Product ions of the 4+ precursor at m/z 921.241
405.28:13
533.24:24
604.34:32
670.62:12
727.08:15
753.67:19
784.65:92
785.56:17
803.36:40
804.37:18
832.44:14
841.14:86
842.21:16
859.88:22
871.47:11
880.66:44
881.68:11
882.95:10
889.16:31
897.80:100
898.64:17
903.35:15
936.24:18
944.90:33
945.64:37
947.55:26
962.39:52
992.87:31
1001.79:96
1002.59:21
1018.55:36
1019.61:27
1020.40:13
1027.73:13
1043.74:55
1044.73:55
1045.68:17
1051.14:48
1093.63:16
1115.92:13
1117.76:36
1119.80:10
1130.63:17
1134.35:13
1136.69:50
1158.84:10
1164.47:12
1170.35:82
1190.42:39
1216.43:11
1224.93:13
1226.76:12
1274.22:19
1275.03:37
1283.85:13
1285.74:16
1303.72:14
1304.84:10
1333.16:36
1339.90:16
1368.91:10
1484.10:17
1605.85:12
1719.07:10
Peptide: VLLTGILADSKDILDILEDNNISVVADDLAQETR, near certain
Intensity explained: 55% | Source protein: (R)-2-hydroxyisocaproyl-CoA dehydratase beta subunit (hadC, Q5U923) | Position in protein: 232-265 | Stretches of unproven order: V1-L3, T4-D12, D19-I22, D28-L29, E32-R34
Annotation: y(3) = 405.28, y(4) = 533.24, y(5) = 604.34, b(13)(2+) = 670.62, b(14)(2+) = 727.08, a(8) = 753.67, b(15)(2+) = 784.65, y(7) = 832.44, b(16)(2+) = 841.14, y(16)(2+) = 880.66, b(17)(2+) = 897.80, y(17)-H2O(2+) = 936.24, y(17)(2+) = 944.90, y(8) = 947.55, b(18)(2+) = 962.39, y(18)(2+) = 1001.79, y(9) = 1018.55, b(11)-H2O = 1093.63, y(20)(2+) = 1115.92, y(10) = 1117.76, y(31)(3+) = 1119.80, b(22)(2+) = 1190.42, y(11) = 1216.43, b(23)-H2O(2+) = 1224.93, b(12) = 1226.76, b(24)-H2O(2+) = 1274.22, y(12)-H2O = 1285.74, y(12) = 1303.72, y(12) M+1 = 1304.84, b(25)(2+) = 1333.16, b(13) = 1339.90

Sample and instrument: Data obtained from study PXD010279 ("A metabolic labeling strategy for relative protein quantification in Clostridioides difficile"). The sample was prepared from Clostridioides difficile 630. Sample conditions: strain: 630Δerm; material: cells; extract: cytosolic protein fraction; medium: brain heart infusion (BHI) complex medium; time: late exponential phase; internal standard: 15N-labelled cells grown on 15N-CDCM. The protein sample was treated with trypsin for digestion. The spectra come from LTQ Orbitrap Velos, and fragmentation was by CID. Fragment m/z values are accurate only to about 0.5.